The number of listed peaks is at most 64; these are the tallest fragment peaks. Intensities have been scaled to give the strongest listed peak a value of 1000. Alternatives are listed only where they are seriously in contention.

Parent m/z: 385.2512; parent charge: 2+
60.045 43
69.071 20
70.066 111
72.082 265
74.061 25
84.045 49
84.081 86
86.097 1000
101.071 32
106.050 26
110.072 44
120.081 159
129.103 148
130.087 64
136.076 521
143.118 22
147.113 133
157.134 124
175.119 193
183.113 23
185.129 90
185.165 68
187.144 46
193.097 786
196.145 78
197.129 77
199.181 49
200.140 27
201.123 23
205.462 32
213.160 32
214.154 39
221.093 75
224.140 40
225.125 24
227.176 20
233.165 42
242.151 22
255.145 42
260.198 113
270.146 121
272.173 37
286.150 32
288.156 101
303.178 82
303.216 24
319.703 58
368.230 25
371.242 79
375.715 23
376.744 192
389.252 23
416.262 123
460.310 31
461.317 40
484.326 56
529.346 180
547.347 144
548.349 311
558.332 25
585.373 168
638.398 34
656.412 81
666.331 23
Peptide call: IATIVPR
Reliability: confident
PTMs: none
Chemical formula: C35H64N10O9
Theoretical neutral mass: 768.4858 Da
Precursor error: +2.7 ppm
Cleavages seen: 6 of 6
Protein: Calcineurin-binding protein cabin-1 (CABIN1, Q9Y6J0)
Protein positions: 1012-1018
Species: Homo sapiens
Measured neutral mass: 768.488 Da
Order not shown by the fragments: none
Peak annotations: 70.066: imm(P); 72.082: imm(V); 74.061: imm(T); 86.097: imm(L/I); 157.134: a2; 175.119: y1; 185.129: b2; 255.145: y2-NH3; 272.173: y2; 319.703: y6-H2O++; 371.242: y3; 484.326: y4; 585.373: y5; 638.398: y6-H2O; 656.412: y6

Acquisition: The sample under study is from Homo sapiens. Proteolytic enzyme: trypsin. Which instrument and fragmentation? Q Exactive HF and HCD.